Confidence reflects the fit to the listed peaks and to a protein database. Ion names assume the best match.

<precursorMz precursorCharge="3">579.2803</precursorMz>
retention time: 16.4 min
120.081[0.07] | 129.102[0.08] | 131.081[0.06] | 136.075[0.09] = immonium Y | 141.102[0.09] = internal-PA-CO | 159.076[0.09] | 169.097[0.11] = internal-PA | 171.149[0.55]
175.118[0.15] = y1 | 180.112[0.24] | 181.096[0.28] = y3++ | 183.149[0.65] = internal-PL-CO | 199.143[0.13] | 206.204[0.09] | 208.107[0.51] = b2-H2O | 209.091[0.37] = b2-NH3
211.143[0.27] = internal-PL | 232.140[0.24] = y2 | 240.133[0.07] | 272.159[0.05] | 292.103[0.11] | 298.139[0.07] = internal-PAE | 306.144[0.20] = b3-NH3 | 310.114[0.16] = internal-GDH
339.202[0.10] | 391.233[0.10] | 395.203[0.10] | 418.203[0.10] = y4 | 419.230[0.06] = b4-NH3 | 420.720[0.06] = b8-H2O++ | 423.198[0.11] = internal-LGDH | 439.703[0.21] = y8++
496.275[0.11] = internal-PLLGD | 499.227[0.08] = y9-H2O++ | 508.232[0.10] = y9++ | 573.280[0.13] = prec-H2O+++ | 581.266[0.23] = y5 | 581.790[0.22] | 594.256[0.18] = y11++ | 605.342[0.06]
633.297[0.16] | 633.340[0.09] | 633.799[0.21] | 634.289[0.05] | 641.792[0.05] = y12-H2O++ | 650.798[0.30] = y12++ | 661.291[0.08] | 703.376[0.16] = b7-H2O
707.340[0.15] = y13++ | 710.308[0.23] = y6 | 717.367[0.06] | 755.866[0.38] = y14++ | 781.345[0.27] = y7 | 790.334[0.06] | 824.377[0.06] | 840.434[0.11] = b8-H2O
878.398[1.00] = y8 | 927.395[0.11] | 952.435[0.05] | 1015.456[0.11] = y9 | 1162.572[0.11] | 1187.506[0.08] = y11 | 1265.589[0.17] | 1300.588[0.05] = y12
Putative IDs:
1) QPPLLGDHPAEYGEGR - 90%
Modifications: none
Formula: C76H114N22O25
Calculated monoisotopic mass: 1734.8325 Da
Cleavages seen: 13 of 15
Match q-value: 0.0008
Protein: Heterogeneous nuclear ribonucleoprotein L (Hnrnpl, G5E924)
Observed mass: 1734.819 Da

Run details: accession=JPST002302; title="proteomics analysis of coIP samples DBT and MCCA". Sample: Mus musculus. The sample: genotype: wild type; treatment: anti-MCCA antibody pull-down. Proteolytic enzyme: trypsin. Spectra were recorded on Q Exactive using HCD fragmentation.